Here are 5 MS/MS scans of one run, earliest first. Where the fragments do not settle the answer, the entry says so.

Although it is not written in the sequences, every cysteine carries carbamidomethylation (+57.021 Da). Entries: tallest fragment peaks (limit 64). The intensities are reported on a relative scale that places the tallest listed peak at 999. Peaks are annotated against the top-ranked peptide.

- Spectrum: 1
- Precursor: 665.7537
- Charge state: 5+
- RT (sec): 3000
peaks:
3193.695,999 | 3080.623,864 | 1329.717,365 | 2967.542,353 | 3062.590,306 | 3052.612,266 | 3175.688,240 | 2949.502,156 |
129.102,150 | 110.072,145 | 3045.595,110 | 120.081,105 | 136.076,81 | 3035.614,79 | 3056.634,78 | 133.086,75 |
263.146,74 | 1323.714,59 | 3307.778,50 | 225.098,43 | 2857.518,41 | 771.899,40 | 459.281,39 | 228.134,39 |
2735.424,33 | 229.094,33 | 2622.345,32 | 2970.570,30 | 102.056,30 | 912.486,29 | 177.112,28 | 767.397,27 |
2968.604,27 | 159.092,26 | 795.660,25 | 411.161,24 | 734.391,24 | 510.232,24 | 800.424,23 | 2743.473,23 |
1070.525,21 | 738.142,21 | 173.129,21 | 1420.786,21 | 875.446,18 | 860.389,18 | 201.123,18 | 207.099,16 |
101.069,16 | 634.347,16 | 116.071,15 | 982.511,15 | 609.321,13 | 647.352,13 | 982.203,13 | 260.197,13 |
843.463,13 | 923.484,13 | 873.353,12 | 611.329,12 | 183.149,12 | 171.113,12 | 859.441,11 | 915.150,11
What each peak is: nothing assigned
Top hit: unassigned

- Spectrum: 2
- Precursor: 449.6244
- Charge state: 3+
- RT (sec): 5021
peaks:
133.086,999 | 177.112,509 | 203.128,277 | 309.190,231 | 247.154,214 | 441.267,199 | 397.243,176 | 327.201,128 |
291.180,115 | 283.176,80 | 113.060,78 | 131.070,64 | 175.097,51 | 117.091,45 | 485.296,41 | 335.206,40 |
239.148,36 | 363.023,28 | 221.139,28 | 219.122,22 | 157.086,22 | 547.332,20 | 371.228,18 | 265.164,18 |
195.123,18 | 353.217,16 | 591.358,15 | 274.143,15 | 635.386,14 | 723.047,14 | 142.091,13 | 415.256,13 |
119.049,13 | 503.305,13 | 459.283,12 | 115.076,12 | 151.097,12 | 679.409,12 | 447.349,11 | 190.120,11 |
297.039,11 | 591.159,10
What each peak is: nothing assigned
Top hit: no confident match

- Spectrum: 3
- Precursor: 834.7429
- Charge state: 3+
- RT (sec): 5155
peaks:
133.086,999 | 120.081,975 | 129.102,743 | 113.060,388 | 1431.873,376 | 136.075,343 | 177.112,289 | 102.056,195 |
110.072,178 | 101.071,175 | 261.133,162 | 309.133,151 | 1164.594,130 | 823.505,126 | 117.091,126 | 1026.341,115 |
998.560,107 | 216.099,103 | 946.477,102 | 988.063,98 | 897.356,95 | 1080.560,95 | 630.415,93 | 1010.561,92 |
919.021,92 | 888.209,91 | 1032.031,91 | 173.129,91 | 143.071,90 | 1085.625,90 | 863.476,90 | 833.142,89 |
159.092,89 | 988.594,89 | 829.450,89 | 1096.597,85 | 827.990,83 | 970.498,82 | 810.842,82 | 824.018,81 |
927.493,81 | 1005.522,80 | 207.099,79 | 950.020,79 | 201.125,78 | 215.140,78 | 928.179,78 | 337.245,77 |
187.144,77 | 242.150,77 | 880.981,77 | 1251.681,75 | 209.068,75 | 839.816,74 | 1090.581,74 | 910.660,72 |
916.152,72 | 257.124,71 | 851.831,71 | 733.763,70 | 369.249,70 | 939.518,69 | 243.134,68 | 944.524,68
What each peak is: nothing assigned
Top hit: no reliable match

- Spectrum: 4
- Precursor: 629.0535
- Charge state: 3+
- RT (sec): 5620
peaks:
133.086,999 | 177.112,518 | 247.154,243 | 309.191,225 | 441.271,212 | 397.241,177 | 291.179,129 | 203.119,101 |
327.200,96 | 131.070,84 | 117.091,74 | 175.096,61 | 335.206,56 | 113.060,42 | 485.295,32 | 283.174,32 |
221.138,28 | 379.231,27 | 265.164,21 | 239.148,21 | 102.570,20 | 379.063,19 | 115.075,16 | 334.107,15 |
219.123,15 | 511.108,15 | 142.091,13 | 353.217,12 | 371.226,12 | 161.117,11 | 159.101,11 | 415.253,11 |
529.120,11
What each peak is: nothing assigned
Top hit: not identified

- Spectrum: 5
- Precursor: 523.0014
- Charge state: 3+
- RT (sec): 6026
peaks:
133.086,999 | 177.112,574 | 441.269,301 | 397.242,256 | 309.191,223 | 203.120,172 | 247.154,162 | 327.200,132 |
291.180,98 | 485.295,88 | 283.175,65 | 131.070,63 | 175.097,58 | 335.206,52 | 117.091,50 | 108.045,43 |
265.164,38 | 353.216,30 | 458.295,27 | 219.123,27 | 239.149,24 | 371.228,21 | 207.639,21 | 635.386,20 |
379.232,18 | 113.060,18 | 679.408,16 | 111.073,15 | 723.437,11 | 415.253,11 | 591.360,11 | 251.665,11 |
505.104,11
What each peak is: nothing assigned
Top hit: none found

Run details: Taxonomy: Homo sapiens. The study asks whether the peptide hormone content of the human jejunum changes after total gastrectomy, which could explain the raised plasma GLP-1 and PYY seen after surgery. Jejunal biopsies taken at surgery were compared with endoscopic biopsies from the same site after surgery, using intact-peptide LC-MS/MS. Biopsies were homogenised in 6 M guanidine HCl, proteins were precipitated with 80% acetonitrile, and peptides were cleaned by HLB micro-elution SPE, then reduced and alkylated. Nano/normal-flow LC-MS/MS ran on a Q Exactive Plus with data-dependent acquisition; peptides were identified in Peaks. Recorded for this sample: material: jejunum biopsy tissue; extract: peptides, guanidine HCl homogenate, acetonitrile precipitation, HLB solid phase extraction, reduced and alkylated. Proteolytic digestion was not part of the sample preparation.